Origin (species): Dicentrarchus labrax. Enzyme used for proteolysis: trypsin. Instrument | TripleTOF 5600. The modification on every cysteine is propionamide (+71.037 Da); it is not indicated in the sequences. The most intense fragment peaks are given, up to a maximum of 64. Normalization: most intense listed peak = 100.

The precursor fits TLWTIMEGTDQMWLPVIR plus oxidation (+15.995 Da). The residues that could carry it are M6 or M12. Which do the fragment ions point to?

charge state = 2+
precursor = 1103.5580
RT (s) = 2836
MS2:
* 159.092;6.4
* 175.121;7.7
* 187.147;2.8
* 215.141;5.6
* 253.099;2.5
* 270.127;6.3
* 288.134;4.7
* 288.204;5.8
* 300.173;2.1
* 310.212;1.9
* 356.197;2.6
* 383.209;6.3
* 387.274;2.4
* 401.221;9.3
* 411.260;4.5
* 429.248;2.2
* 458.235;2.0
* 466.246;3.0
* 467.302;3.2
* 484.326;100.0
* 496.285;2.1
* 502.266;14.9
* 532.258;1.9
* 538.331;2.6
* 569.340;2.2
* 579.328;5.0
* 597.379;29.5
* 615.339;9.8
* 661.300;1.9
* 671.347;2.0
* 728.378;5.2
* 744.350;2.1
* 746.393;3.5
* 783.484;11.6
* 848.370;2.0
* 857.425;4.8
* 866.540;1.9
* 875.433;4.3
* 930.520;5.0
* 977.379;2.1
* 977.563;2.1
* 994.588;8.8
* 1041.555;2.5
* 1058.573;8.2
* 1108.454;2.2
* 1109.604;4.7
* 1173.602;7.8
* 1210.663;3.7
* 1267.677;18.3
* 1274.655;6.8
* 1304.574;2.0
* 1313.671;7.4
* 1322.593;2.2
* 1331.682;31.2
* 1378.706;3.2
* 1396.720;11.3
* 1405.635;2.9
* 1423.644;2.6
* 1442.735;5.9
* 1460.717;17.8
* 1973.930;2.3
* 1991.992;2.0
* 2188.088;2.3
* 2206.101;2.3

y8 at 1058.573, y11 at 1331.682 and y12 at 1460.717 can be matched with the modification on M12, but not with it on M6. The site turns out to be M12: TLWTIMEGTDQM(+15.99)WLPVIR.

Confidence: very high
Peak identities: 159.09 = immonium W; 175.12 = y1; 187.15 = a2; 215.14 = b2; 270.13 = int WT-H2O; 288.13 = int WT; 288.20 = y2; 300.17 = int LW; 310.21 = int LPV; 383.21 = b3-H2O; 387.27 = y3; 401.22 = b3; 467.30 = y4-NH3; 484.33 = y4; 502.27 = b4; 532.26 = int WTIM; 615.34 = b5; 728.38 = b6-H2O; 746.39 = b6; 783.48 = y6; 857.43 = b7-H2O; 875.43 = b7; 930.52 = y7; 994.59 = y8-CH4SO; 1041.56 = y8-NH3; 1058.57 = y8; 1173.60 = y9; 1210.66 = y10-CH4SO; 1267.68 = y11-CH4SO; 1274.66 = y10; 1313.67 = y11-H2O; 1331.68 = y11; 1396.72 = y12-CH4SO; 1405.64 = b12-H2O; 1423.64 = b12; 1442.74 = y12-H2O; 1460.72 = y12; 1973.93 = y16-H2O; 1991.99 = y16; 2206.10 = prec